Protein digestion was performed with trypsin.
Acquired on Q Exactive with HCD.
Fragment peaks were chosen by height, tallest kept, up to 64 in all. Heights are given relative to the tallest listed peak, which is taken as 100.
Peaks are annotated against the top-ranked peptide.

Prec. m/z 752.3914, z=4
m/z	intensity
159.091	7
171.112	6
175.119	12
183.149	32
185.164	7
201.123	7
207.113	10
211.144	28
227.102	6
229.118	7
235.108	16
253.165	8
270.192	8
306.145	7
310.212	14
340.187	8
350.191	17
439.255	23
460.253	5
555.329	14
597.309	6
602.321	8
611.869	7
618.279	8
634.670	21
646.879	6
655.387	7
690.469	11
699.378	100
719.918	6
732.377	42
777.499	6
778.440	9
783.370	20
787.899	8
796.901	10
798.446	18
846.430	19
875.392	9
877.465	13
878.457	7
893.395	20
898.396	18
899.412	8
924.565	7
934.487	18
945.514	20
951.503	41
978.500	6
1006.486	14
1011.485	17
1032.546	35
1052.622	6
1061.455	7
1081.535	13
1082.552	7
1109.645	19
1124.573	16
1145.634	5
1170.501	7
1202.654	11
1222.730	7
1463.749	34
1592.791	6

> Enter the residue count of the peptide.
Length: 28 residues.

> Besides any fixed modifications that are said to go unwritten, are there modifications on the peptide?
No, none to report.

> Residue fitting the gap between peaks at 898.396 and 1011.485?
It works out to 113.089, which fits leucine or isoleucine (L/I) (residue mass 113.084).

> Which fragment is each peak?
y1 +R 175.12
y4 +GID 460.25
y5 +H 597.31
y7 +GE 783.37
y8 +D 898.40
y9 +L 1011.49
y10 +L 1124.57
y13 +PEI 1463.75
y13^2 732.38
y14 +E 1592.79
y14^2 796.90
y15^2 +V 846.43
y16^3 +I 602.32
y17^2 +P 951.50
y17^3 634.67
b2 +YA 235.11
b3 +A 306.15
b9 893.40
b10 +L 1006.49
y14-H2O^2 787.90
b9-H2O 875.39
a2 207.11
LVP internal 310.21
PEI internal 340.19
PIVE internal 439.26

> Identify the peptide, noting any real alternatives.
YAAISQDSGLVPIVEPEILLDGEHGIDR
Chance of being right: 99%
Further peaks fit a co-eluting peptide: IRPPLISFQGISFVPGQIER (3+, m/z 752.10): b2 270.19, b6 690.47, y6 699.38, b7 777.50, y7 798.45, b8 924.57, y8 945.51, y9 1032.55, b9 1052.62, b10 1109.65, y10 1145.63, y11 1202.65, b11 1222.73